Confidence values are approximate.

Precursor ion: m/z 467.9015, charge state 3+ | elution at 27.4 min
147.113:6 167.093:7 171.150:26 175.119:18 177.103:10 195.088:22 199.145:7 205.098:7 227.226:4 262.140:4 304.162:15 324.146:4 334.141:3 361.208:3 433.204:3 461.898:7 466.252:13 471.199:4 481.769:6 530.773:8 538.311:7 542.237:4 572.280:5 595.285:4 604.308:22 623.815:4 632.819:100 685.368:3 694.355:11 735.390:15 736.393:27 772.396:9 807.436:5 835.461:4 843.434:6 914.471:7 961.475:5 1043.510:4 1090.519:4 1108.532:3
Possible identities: {"HGFEAASIREER": "99%"}
Modified residues: none; Elemental formula: C59H92N20O20; Monoisotopic mass: 1400.6797 Da; Precursor mass error: +2.1 ppm; Cleavages seen: 8 of 11; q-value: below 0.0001; Protein: Myosin-10 isoform X1 (myh10, A0A8M3BA62); Organism: Danio rerio; Precursor neutral mass: 1400.683 Da
Peaks accounted for:
ion	m/z
y1	175.12
y2	304.16
y3	433.20
y8++	466.25
y9++	530.77
y10++	604.31
y11++	632.82
b2	195.09
b4	471.20
b5	542.24
y4-NH3	572.28
y5-NH3	685.37
y6-NH3	772.40
y7-NH3	843.43
y8-NH3	914.47
y9-NH3	1043.51
y11-H2O++	623.82
b3-H2O	324.15
a2	167.09
precursor-H2O+++	461.90
int(GF-CO)	177.10
int(GF)	205.10
int(GFE)	334.14

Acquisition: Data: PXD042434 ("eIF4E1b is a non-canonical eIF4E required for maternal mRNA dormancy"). The analysed material came from Danio rerio. Enzyme used for proteolysis: trypsin. Fragmentation | HCD.